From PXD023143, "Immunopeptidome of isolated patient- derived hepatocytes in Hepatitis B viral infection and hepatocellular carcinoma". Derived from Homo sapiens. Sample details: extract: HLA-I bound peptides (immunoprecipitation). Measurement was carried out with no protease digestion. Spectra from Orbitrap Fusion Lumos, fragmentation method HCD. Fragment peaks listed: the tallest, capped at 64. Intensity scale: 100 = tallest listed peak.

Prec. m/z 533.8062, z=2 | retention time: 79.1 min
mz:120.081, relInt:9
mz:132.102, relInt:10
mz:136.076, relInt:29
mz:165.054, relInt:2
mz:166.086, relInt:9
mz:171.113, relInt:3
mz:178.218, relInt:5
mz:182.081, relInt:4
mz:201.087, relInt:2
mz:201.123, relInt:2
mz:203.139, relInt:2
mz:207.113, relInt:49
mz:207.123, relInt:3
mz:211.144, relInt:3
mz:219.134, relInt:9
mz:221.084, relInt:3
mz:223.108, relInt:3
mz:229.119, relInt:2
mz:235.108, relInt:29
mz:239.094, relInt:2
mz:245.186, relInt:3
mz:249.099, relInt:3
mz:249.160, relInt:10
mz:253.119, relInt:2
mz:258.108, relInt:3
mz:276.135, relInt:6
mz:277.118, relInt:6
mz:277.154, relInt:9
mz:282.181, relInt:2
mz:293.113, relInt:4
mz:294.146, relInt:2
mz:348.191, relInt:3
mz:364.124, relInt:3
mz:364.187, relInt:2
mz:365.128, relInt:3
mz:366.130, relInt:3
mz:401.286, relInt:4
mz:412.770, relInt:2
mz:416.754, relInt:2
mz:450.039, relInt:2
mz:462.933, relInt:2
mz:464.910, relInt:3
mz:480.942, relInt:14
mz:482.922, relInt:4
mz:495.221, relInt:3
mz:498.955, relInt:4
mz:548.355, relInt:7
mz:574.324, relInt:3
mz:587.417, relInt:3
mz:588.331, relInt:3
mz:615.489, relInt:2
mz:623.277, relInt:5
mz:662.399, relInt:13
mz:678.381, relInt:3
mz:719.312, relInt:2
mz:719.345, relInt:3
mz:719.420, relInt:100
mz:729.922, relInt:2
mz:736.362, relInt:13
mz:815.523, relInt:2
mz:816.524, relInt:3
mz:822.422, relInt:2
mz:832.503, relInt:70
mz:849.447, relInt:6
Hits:
* AYIGNFRLL (confident)
Mods: none
Formula: C51H79N13O12
Theoretical neutral mass: 1065.5971 Da
Explained intensity: 67%
Backbone bonds with an ion: 7 of 8
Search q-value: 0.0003
Source protein: TLC domain-containing protein 4 (TLCD4, Q96MV1)
Neutral mass: 1065.598 Da
Order taken from the database: A1-Y2
Assigned peaks:
m/z 132.102: y1
m/z 245.186: y2
m/z 401.286: y3
m/z 548.355: y4
m/z 662.399: y5
m/z 719.420: y6
m/z 832.503: y7
m/z 416.754: y7²⁺
m/z 235.108: b2
m/z 348.191: b3
m/z 822.422: b7
m/z 207.113: a2
m/z 171.113: IG internal
m/z 249.160: YI-CO internal
m/z 277.154: YI internal
m/z 120.081: imm(F)
m/z 136.076: imm(Y)
Probably mixed in: DEHLQLISL/2 at m/z 534.29, with y2 219.134, b4 495.221, b5 623.277, b6 736.362, b7 849.447